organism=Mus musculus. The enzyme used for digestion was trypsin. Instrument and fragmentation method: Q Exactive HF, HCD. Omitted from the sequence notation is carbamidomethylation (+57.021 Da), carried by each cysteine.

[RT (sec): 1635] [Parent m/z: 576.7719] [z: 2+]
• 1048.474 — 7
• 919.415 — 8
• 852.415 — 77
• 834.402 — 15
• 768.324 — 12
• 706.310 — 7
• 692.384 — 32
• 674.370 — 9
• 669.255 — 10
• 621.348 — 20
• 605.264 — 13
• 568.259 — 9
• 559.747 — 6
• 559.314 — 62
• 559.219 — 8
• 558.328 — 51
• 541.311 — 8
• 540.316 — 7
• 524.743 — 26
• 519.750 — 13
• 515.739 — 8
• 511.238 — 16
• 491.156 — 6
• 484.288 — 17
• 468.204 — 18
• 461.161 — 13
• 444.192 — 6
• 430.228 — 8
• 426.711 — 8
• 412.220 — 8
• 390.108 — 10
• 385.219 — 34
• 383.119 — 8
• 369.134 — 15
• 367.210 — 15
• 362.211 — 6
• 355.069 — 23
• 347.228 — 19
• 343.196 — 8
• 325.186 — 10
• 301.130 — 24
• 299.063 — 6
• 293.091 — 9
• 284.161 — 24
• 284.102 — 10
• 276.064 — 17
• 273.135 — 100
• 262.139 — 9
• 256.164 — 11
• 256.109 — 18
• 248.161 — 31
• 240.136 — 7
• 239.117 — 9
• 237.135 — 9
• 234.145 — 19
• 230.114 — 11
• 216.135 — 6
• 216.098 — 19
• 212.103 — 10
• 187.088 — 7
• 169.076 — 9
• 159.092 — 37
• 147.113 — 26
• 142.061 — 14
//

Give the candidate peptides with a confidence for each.
1. NWCAHVHTK (confident)

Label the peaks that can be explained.
y(1) +K 147.11
y(2) +T 248.16
y(3) +H 385.22
y(4) +V 484.29
y(5) +H 621.35
y(6) +A 692.38
y(7) +C 852.42
y(7)^2 426.71
y(8)^2 +W 519.75
b(2) +NW 301.13
b(3) +C 461.16
b(5) +AH 669.26
b(6) +V 768.32
y(3)-H2O 367.21
y(6)-H2O 674.37
y(7)-H2O 834.40
y(8)-NH3^2 511.24
b(2)-NH3 284.10
b(7)-H2O^2 444.19
a(2) 273.14
p-NH3^2 568.26
internal HV 237.14
internal CAH 369.13
internal CAHV 468.20
immonium W 159.09

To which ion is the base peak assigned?
Ion: a(2). m/z: 273.135. Corresponds to the first 2 residues (NW), charge 1+, minus CO.

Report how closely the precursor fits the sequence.
Calculated m/z: 576.7720; error: -0.2 ppm.

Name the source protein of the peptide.
Multimerin-1 (Mmrn1, B2RPV6), residues 194 to 202.